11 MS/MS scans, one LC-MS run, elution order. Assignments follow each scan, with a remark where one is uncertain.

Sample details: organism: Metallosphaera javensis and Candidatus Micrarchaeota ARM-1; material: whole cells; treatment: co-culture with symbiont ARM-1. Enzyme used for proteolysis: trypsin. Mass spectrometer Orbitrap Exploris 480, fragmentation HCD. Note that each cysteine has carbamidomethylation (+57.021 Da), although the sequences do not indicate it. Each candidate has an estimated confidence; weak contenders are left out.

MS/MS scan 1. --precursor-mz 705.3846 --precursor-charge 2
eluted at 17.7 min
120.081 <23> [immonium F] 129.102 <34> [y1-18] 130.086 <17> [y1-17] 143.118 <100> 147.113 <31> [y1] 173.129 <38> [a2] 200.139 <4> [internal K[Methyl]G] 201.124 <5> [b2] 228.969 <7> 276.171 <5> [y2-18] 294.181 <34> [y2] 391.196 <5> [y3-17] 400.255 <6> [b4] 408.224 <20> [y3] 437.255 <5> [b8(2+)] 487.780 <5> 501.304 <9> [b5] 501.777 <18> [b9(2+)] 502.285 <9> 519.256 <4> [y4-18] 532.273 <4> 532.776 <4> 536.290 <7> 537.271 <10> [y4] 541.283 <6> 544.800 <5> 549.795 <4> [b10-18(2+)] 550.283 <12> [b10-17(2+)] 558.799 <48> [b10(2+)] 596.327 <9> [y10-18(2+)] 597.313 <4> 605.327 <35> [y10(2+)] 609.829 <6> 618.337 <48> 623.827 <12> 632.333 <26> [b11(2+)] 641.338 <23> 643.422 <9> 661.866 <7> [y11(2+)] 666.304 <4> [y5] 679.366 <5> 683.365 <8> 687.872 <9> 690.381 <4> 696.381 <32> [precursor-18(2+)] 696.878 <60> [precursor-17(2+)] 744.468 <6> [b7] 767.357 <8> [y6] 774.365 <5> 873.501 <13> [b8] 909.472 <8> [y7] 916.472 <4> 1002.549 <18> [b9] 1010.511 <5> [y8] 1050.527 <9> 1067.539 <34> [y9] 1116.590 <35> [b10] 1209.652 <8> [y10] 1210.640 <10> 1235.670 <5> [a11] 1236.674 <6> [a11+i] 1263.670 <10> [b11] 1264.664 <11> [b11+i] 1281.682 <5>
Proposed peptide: SLK[Methyl]GTK[Methyl]TEENFK
Chance of being right: 90%
Runners-up: none found

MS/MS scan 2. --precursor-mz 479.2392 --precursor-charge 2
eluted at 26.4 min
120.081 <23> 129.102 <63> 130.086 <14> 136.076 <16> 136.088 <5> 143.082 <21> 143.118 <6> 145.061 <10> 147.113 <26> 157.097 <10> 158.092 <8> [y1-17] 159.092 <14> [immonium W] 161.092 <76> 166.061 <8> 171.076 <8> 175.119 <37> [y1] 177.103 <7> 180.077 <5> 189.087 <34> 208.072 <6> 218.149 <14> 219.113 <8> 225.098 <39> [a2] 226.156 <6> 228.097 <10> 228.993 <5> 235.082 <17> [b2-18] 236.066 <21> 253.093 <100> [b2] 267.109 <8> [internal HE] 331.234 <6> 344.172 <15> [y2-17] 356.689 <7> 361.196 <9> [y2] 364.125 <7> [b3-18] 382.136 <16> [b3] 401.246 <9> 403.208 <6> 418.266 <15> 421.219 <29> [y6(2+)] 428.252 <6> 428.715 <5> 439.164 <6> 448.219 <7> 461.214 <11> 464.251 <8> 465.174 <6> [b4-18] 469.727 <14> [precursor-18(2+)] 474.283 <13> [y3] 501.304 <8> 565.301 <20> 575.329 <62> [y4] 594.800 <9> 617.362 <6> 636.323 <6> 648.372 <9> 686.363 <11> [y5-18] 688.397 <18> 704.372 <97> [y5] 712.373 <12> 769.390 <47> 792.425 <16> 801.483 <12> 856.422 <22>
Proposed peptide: DHETLWR selected as M+1
Chance of being right: 90%
Runners-up: none found

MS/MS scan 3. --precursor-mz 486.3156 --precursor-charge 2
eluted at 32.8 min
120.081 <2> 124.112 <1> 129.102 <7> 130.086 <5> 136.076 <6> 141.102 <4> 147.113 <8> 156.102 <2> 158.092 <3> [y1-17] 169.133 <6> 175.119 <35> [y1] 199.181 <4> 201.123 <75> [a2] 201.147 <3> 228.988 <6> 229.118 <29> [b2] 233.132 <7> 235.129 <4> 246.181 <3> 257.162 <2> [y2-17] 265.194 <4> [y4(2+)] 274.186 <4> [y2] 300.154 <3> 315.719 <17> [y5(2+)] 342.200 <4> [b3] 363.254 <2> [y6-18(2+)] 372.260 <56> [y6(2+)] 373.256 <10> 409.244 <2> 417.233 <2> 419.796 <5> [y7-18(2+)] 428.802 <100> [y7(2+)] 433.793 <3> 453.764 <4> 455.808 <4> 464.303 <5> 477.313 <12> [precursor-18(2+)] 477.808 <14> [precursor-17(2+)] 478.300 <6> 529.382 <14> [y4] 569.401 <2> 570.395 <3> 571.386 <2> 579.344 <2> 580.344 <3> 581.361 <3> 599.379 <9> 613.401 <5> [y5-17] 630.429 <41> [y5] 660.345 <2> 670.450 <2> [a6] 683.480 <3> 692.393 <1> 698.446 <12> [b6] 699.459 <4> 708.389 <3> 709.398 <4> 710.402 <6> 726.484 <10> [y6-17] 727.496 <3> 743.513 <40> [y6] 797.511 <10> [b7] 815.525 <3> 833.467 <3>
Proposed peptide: DILTK[Methyl]IVR
Chance of being right: 85%
Runners-up: none of these (confidence 15%)

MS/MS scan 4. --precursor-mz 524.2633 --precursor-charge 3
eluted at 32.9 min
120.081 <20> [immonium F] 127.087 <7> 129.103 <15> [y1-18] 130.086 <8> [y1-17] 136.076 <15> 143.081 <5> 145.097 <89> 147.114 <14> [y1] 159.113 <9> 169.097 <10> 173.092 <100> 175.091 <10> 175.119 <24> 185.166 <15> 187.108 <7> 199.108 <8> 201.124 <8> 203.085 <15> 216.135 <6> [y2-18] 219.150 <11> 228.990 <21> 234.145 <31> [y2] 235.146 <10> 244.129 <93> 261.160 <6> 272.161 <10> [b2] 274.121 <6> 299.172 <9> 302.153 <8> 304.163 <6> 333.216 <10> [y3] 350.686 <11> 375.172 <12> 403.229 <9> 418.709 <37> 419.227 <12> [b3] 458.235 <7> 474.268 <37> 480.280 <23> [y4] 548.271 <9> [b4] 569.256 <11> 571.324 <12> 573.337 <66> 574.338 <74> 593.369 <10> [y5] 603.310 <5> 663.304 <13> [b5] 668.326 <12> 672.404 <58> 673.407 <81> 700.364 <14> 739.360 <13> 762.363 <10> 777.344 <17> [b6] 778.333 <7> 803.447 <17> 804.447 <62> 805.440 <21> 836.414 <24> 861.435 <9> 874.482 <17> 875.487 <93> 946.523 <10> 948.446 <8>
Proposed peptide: KE[Methyl]FEDNNSIFVSK
Chance of being right: 20%
Runners-up: K[Methyl]EFEDNNSIFVSK (confidence 15%); none of these (confidence 65%)
Localization is not certain.

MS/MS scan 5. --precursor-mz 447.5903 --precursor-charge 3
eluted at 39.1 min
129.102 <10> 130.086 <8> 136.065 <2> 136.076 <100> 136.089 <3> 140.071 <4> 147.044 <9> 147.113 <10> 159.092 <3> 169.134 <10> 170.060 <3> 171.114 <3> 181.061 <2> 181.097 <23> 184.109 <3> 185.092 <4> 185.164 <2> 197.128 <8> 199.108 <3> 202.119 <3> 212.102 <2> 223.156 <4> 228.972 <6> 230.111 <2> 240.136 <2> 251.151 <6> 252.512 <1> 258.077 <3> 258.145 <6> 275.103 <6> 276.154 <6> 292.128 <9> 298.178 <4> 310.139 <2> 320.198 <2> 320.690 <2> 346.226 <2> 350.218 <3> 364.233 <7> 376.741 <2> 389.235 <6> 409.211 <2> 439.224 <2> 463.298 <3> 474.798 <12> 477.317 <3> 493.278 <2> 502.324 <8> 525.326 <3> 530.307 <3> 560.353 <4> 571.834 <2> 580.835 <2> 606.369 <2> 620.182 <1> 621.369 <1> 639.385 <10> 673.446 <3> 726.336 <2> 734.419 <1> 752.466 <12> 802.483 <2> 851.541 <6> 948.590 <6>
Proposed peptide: unidentified

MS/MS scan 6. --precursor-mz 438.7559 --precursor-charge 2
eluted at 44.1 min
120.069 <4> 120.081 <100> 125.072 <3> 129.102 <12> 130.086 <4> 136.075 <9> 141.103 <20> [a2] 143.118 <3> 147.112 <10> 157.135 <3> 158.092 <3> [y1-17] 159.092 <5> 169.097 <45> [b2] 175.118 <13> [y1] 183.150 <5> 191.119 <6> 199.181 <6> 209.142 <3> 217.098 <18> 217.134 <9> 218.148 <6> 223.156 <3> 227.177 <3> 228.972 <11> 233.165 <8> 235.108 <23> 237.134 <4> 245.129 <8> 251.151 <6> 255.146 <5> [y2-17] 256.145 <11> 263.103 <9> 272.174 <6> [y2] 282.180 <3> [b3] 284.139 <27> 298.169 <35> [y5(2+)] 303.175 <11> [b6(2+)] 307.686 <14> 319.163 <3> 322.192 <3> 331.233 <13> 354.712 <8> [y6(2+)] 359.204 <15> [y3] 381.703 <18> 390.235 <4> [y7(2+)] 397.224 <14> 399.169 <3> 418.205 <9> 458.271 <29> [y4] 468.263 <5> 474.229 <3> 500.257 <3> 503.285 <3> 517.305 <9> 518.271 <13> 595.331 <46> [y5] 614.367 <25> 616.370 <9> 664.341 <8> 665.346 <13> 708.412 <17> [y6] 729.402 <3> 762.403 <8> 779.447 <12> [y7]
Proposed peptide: PAIHVSPR
Chance of being right: 99%
Runners-up: none found

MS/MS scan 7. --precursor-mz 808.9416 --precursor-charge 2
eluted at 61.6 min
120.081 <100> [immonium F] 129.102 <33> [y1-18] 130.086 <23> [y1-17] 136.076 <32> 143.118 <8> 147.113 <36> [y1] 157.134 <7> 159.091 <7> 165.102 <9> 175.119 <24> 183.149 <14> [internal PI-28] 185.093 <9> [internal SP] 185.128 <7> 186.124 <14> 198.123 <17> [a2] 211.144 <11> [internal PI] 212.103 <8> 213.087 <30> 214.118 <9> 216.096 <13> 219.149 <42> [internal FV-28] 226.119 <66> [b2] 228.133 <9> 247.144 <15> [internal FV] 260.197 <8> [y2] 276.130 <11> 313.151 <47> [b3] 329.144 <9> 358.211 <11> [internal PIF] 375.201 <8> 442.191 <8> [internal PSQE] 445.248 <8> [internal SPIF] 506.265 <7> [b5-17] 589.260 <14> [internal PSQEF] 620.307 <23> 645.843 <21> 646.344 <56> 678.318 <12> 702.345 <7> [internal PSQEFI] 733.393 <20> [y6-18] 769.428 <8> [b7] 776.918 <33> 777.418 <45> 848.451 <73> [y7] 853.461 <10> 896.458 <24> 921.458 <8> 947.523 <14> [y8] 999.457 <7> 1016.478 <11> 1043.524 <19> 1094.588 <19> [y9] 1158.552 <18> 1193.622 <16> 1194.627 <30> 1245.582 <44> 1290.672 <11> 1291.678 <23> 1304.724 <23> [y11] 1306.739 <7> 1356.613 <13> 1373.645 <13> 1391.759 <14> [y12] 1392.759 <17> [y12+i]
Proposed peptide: PQSPIFVPSQEFIK
Chance of being right: 99%
Runners-up: none found

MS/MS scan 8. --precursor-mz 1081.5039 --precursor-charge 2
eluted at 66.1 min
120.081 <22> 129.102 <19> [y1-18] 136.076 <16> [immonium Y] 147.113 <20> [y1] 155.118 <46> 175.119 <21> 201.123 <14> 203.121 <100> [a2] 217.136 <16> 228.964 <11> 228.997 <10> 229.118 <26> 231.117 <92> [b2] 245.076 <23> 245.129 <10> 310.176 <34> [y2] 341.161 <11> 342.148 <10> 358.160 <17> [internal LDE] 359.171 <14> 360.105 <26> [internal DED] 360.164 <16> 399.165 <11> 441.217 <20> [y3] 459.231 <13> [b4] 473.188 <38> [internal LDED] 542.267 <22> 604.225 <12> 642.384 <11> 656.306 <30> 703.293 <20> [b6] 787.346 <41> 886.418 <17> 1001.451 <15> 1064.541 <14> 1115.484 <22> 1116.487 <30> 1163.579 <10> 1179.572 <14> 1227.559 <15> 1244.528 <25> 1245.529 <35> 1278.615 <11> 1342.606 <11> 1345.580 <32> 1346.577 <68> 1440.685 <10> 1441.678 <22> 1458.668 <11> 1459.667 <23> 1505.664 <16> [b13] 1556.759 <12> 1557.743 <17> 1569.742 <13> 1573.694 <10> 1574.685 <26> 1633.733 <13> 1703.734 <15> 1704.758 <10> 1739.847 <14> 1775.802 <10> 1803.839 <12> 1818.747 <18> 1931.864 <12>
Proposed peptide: VMLDEDLTENDVMNVMYK selected as M+3
Chance of being right: 60%
Runners-up: none of these (confidence 40%)

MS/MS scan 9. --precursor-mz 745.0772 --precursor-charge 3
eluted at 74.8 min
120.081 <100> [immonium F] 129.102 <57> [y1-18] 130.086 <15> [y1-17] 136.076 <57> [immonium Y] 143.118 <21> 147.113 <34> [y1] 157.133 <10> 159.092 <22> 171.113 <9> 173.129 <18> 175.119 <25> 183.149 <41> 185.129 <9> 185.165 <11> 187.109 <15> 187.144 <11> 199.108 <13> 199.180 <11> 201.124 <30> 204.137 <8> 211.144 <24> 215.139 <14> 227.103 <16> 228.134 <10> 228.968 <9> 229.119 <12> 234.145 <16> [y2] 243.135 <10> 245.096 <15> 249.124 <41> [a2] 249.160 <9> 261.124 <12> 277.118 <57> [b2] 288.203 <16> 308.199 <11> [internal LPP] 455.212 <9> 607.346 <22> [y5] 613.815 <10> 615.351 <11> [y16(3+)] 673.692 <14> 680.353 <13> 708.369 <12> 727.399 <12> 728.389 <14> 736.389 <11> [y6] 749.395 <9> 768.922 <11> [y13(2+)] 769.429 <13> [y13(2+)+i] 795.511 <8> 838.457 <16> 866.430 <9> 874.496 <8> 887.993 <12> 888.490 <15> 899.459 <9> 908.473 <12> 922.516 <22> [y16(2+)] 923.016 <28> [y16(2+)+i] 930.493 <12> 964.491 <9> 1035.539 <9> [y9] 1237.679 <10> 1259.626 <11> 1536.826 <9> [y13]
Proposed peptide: FELPPLPYK[Methyl]VDALEPYISK
Chance of being right: 35%
Runners-up: none of these (confidence 65%)

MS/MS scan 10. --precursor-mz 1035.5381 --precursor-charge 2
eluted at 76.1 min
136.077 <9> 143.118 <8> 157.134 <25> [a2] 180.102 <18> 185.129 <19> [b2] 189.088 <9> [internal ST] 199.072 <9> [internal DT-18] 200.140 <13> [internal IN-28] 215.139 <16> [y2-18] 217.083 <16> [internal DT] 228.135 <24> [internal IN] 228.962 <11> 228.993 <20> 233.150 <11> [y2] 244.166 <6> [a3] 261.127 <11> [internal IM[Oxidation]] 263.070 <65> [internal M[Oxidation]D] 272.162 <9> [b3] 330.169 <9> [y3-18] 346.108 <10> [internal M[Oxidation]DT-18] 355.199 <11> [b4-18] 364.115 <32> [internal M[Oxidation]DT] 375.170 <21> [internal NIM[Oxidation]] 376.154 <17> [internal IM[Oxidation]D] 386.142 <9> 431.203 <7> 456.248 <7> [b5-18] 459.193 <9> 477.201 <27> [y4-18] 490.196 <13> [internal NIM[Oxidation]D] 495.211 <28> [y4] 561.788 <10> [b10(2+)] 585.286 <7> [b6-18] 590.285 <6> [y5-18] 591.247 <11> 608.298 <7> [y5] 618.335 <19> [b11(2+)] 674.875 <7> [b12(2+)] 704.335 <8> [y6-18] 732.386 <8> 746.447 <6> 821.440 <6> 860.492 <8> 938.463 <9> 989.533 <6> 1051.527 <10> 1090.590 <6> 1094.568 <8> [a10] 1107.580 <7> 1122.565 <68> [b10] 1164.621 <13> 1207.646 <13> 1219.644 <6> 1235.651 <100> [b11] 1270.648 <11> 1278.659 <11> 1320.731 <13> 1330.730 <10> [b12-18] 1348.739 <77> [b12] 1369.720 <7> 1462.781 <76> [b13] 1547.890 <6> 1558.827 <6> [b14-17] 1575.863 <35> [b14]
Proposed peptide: ALSTTEFTK[Methyl]ELINIM[Oxidation]DTL
Chance of being right: 65%
Runners-up: ALSTTEFTKE[Methyl]LINIM[Oxidation]DTL (confidence 20%)
Localization is not certain.

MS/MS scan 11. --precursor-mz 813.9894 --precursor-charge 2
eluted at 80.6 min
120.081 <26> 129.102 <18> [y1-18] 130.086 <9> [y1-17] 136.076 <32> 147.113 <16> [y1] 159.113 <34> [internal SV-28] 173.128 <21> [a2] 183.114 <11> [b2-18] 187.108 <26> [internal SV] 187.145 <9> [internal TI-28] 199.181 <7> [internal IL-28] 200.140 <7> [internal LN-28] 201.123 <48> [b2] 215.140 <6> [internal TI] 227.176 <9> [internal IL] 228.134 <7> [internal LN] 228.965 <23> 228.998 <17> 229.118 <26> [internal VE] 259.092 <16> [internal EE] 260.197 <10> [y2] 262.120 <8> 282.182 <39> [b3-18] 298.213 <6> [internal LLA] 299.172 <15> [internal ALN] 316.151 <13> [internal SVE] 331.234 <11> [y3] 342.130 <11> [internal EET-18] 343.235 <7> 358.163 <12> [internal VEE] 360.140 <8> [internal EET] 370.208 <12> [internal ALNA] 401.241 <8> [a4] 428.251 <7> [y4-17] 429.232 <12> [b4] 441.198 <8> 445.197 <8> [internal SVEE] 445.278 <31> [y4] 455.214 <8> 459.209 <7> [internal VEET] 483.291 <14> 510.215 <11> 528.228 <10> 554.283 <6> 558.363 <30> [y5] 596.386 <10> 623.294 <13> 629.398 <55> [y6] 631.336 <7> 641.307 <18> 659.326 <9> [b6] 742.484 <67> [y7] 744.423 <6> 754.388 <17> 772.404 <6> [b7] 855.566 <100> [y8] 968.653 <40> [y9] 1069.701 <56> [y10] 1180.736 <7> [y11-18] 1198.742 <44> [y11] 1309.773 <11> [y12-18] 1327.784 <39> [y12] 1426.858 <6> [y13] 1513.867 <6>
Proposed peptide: LSVEETILLALNALK
Chance of being right: 99%
Runners-up: none found